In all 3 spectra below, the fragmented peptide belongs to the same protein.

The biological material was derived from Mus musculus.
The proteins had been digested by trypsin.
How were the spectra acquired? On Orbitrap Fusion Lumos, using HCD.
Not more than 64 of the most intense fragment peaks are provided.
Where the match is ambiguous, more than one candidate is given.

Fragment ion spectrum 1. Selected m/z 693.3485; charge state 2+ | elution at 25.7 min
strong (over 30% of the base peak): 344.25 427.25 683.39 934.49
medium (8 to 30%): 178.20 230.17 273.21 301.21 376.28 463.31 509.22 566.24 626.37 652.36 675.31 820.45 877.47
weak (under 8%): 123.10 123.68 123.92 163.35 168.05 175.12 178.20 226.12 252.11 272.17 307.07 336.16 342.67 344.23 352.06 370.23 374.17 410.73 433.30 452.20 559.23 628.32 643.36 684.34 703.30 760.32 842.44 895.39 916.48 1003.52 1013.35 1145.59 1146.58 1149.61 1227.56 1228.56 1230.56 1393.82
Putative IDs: {"[+229.1629]-AC[+47.9847]GGHGYSK[+229.1629]": 0.90}
Peaks accounted for: {"376.28": "y1+", "463.31": "y2+", "626.37": "y3+", "683.39": "y4+", "820.45": "y5+", "410.73": "y5++", "877.47": "y6+", "934.49": "y7+", "301.21": "b1+", "452.20": "b2+", "509.22": "b3+", "566.24": "b4+", "703.30": "b5+", "760.32": "b6+", "916.48": "y7-H2O+", "273.21": "a1+", "675.31": "a5+", "684.34": "p-H2O++", "252.11": "int(GGH)", "230.17": "intact tag"}

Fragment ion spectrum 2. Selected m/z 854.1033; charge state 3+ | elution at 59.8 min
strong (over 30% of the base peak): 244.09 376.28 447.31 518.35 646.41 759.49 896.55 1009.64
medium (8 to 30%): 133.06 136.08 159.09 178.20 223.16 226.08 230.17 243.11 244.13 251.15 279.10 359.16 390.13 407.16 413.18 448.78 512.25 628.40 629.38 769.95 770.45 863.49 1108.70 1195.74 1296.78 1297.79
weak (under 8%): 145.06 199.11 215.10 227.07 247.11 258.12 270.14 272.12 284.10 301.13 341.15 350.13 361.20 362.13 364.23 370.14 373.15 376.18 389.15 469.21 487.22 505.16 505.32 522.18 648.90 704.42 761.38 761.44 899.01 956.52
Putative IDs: {"SGVDQYDAWNQTSVIHLQAAK[+229.1629]": 0.99}
Peaks accounted for: {"376.28": "y1+", "447.31": "y2+", "518.35": "y3+", "646.41": "y4+", "759.49": "y5+", "896.55": "y6+", "448.78": "y6++", "1009.64": "y7+", "505.32": "y7++", "1108.70": "y8+", "1195.74": "y9+", "1296.78": "y10+", "648.90": "y10++", "769.95": "y12++", "145.06": "b2+", "244.13": "b3+", "359.16": "b4+", "487.22": "b5+", "628.40": "y4-H2O+", "629.38": "y4-NH3+", "704.42": "y11-NH3++", "761.44": "y12-NH3++", "341.15": "b4-H2O+", "469.21": "b5-H2O+", "215.10": "int(VD)", "223.16": "int(IH-CO)", "243.11": "int(NQ)", "244.09": "int(DQ)", "251.15": "int(IH)", "258.12": "int(AW)", "272.12": "int(GVD)", "279.10": "int(YD)", "301.13": "int(WN)", "350.13": "int(YDA)", "364.23": "int(IHL)", "373.15": "int(DAW)", "407.16": "int(DQY)", "522.18": "int(DQYD)", "136.08": "immonium Y", "159.09": "immonium W", "230.17": "intact tag", "770.45": "y12++ isotope", "1297.79": "y10+ isotope"}

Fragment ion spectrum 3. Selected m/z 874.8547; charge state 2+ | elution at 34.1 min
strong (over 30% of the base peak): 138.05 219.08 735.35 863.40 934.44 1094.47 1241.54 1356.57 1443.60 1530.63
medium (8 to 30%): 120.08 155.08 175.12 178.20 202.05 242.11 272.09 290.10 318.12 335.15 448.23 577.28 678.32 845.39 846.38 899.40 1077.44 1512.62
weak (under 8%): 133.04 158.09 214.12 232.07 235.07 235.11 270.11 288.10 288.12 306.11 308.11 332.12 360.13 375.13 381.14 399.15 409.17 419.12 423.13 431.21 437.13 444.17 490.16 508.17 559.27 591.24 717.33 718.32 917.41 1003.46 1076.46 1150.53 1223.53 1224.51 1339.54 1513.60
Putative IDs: {"AM[+15.9949]SSDFC[+57.0215]AQGTEIC[+57.0215]R": 0.99}
Peaks accounted for: {"175.12": "y1+", "335.15": "y2+", "448.23": "y3+", "577.28": "y4+", "678.32": "y5+", "735.35": "y6+", "863.40": "y7+", "934.44": "y8+", "1094.47": "y9+", "1241.54": "y10+", "1356.57": "y11+", "1443.60": "y12+", "1530.63": "y13+", "219.08": "b2+", "306.11": "b3+", "508.17": "b5+", "158.09": "y1-NH3+", "318.12": "y2-NH3+", "431.21": "y3-NH3+", "559.27": "y4-H2O+", "717.33": "y6-H2O+", "718.32": "y6-NH3+", "845.39": "y7-H2O+", "846.38": "y7-NH3+", "917.41": "y8-NH3+", "1076.46": "y9-H2O+", "1077.44": "y9-NH3+", "1223.53": "y10-H2O+", "1224.51": "y10-NH3+", "1339.54": "y11-NH3+", "1512.62": "y13-H2O+", "1513.60": "y13-NH3+", "155.08": "b2-CH4SO+", "242.11": "b3-CH4SO+", "288.10": "b3-H2O+", "375.13": "b4-H2O+", "444.17": "b5-CH4SO+", "490.16": "b5-H2O+", "591.24": "b6-CH4SO+", "232.07": "int(C[+57.0215]A)", "235.07": "int(M[+15.9949]S)", "270.11": "int(GTE-H2O)", "272.09": "int(SSD-H2O)", "288.12": "int(GTE)", "290.10": "int(SSD)", "308.11": "int(FC[+57.0215])", "360.13": "int(C[+57.0215]AQ)", "423.13": "int(DFC[+57.0215])", "437.13": "int(M[+15.9949]SSD)", "120.08": "immonium F", "133.04": "immonium C(cam)"}

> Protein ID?
Peroxisomal acyl-coenzyme A oxidase 2 (Acox2, Q9QXD1).

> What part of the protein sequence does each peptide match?
AMSSDFCAQGTEICR (395-409), ACGGHGYSK (411-419), SGVDQYDAWNQTSVIHLQAAK (524-544).

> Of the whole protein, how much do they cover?
7% coverage, from 45 of 681 residues.